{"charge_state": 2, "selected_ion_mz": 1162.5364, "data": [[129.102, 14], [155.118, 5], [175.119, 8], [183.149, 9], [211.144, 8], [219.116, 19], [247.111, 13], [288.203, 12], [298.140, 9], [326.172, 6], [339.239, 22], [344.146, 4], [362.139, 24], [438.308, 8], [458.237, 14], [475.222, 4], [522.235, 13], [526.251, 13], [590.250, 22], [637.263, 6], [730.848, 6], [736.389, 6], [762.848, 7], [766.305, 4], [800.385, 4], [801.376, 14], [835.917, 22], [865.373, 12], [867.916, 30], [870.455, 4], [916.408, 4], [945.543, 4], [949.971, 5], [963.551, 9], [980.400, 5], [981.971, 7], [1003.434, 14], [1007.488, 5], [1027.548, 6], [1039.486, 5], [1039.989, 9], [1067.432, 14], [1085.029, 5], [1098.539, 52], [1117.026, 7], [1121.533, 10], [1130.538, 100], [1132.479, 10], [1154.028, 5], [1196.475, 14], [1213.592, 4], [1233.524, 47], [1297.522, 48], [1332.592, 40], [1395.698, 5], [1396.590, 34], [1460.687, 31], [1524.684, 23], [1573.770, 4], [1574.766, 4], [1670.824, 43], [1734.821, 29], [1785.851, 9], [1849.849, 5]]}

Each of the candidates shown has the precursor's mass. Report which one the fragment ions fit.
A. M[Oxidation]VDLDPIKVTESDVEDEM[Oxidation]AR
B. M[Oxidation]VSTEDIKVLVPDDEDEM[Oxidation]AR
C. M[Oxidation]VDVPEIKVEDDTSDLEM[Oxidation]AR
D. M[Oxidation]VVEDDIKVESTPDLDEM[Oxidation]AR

A.

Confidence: 99%
Matched peaks:
mz,ion
175.119,y1
183.149,int PI-28
211.144,int PI
219.116,a2
247.111,b2
298.140,b3-64
326.172,int LDP
339.239,int PIK
344.146,int DLD
362.139,b3
438.308,int PIKV
458.237,y4-64
475.222,b4
522.235,y4
526.251,b5-64
590.250,b5
637.263,y5
730.848,y13-64^2
736.389,b7-64
762.848,y13^2
766.305,y6
800.385,b7
801.376,y7-64
835.917,y15-64^2
865.373,y7
867.916,y15^2
916.408,y8-64
949.971,y17-64^2
963.551,b9-64
980.400,y8
981.971,y17^2
1003.434,y9-64
1007.488,y18-64^2
1027.548,b9
1039.486,y18^2
1039.989,y18^2 isotope
1067.432,y9
1130.538,prec-64^2
1132.479,y10-64
1154.028,prec-17^2
1196.475,y10
1233.524,y11-64
1297.522,y11
1332.592,y12-64
1395.698,b13-64
1396.590,y12
1460.687,y13-64
1524.684,y13
1573.770,y14-64
1574.766,y14-64 isotope
1670.824,y15-64
1734.821,y15
1785.851,y16-64
1849.849,y16